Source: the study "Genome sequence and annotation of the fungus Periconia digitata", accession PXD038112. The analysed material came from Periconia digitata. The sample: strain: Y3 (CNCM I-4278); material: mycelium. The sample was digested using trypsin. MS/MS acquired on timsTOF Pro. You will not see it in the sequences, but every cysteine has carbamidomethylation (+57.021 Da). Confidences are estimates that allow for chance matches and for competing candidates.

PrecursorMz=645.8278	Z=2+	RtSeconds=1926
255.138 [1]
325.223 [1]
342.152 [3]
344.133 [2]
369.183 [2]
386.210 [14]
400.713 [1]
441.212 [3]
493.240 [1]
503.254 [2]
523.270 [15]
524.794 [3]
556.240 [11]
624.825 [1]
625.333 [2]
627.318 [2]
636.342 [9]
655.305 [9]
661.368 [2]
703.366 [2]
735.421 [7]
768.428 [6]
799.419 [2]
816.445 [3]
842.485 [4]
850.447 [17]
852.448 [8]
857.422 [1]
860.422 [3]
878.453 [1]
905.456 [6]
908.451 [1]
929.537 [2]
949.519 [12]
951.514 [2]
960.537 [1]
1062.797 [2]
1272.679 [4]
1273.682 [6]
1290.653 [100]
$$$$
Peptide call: [Gln->pyro-Glu]-QMVVDVLHPNR [secure, 99%]
Formula: C56H91N17O16S
Explained intensity: 76%
Bonds covered: 7 of 10
From protein: 40S ribosomal protein S24 (PDIGIT_LOCUS7551, A0A9W4XN15)
Organism: Periconia digitata
Measured neutral mass: 1289.641 Da
Peak identities: 386.21 = y3+, 523.27 = y4+, 636.34 = y5+, 735.42 = y6+, 850.45 = y7+, 949.52 = y8+, 524.79 = y9++, 342.15 = b3+, 441.21 = b4+, 556.24 = b5+, 655.31 = b6+, 905.46 = b8+, 369.18 = y3-NH3+, 493.24 = b9-NH3++, 1290.65 = parent+